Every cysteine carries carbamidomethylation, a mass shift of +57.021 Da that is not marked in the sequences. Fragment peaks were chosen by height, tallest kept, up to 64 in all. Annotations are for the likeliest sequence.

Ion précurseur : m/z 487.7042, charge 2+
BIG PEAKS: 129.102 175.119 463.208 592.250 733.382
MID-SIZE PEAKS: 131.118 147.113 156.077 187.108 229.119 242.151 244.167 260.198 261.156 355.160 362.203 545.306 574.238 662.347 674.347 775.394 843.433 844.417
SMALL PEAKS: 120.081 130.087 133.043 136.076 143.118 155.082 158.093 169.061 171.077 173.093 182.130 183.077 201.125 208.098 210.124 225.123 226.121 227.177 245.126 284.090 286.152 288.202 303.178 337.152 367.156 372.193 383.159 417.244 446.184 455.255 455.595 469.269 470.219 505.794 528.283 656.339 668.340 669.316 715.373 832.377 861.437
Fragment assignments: y1 175.119, y2 303.178, y3 463.208, y4 592.250, b2 169.061, b3 284.090, b4 383.159, y1-NH3 158.093, y2-NH3 286.152, y3-NH3 446.184, y4-H2O 574.238, a4 355.160, immonium C(cam) 133.043
Best hit: [-17.0265]-QGDVECQR (near certain)
Calculated monoisotopic mass: 973.3923 Da
Precursor error: +1.5 ppm
Share of listed intensity explained: 30%
Bond coverage: 6 of 7
Species: Homo sapiens
Order not fixed by the main ion series: Q1-G2

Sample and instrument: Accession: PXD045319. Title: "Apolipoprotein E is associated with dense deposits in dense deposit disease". The sample comes from Homo sapiens. Recorded for this sample: material: laser-microdissected glomeruli (FFPE kidney biopsy). The protease here was trypsin.